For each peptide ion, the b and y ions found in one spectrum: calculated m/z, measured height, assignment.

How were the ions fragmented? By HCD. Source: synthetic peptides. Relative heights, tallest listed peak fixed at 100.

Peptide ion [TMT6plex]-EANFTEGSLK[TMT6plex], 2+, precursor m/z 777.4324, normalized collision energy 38
359.213 [100.0] [b1],
376.276 [99.0] [y1],
430.250 [54.0] [b2],
489.360 [34.0] [y2],
544.293 [75.0] [b3],
576.392 [20.0] [y3],
633.413 [71.0] [y4],
691.361 [45.0] [b4],
762.456 [37.0] [y5],
792.409 [28.0] [b5],
863.504 [43.0] [y6],
921.452 [38.0] [b6],
978.473 [20.0] [b7],
1010.572 [22.0] [y7],
1065.505 [28.0] [b8],
1124.615 [15.0] [y8],
1178.589 [12.0] [b9],
1195.652 [26.0] [y9]

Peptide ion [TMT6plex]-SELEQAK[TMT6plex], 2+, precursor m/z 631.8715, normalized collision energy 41
317.202 [37.0] [b1],
376.276 [86.0] [y1],
446.245 [100.0] [b2],
447.313 [56.0] [y2],
559.329 [45.0] [b3],
575.371 [62.0] [y3],
688.371 [78.0] [b4],
704.414 [43.0] [y4],
816.430 [64.0] [b5],
887.467 [26.0] [b6],
946.541 [22.0] [y6]

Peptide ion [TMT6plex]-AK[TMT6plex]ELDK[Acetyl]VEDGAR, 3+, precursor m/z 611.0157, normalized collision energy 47
175.119 [48.0] [y1],
246.156 [2.0] [y2],
301.207 [10.0] [b1],
303.178 [100.0] [y3],
329.736 [2.0] [b2^2+],
394.258 [15.0] [b3^2+],
418.204 [12.0] [y4],
450.800 [4.0] [b4^2+],
508.313 [48.0] [b5^2+],
547.247 [5.0] [y5],
593.366 [14.0] [b6^2+],
642.900 [2.0] [b7^2+],
646.315 [4.0] [y6],
658.465 [1.0] [b2],
764.935 [2.0] [b9^2+],
765.920 [1.0] [y11^2+],
787.508 [3.0] [b3],
816.421 [15.0] [y7],
931.448 [3.0] [y8],
1015.619 [4.0] [b5],
1044.532 [2.0] [y9],
1173.575 [1.0] [y10]